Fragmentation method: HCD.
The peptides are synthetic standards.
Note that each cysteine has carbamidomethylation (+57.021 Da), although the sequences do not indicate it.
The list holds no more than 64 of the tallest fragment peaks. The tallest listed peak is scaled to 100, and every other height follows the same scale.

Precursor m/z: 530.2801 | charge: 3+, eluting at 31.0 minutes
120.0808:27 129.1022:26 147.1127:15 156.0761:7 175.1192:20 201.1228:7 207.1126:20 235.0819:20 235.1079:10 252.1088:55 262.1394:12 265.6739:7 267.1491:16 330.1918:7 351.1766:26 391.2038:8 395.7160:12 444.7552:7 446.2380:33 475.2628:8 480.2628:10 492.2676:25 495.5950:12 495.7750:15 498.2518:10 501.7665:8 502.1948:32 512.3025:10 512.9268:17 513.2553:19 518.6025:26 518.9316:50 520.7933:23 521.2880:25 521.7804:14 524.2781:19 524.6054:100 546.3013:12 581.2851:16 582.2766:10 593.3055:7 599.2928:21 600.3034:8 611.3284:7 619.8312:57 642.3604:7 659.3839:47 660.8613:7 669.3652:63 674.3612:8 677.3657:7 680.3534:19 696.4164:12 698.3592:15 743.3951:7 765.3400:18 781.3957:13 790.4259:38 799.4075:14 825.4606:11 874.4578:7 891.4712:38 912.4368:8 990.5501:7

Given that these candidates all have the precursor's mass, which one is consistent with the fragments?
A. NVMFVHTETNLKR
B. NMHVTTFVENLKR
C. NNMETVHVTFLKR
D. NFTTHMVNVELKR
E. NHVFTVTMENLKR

Choice E (NHVFTVTMENLKR). Ion types: b and y; matched: 2 for A, 4 for B, 1 for C, 1 for D and 19 for E.

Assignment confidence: confident
Labelled peaks:
imm(F)	120.08
y1	175.12
int. TV	201.12
b2-NH3	235.08
b2	252.11
y4 2+	265.67
y5 2+	330.19
b3	351.18
b7-H2O 2+	391.20
y6 2+	395.72
y7 2+	446.24
y12 3+	492.27
y8 2+	495.78
b4	498.25
parent-H2O 3+	524.28
parent-NH3 3+	524.61
y9 2+	546.30
b5-H2O	581.29
b5	599.29
y10 2+	619.83
y5-NH3	642.36
y5	659.38
y11-NH3 2+	660.86
y11 2+	669.37
b6-H2O	680.35
b6	698.36
b7-H2O	781.40
y6	790.43
b7	799.41
y7	891.47
b8-H2O	912.44
y8	990.55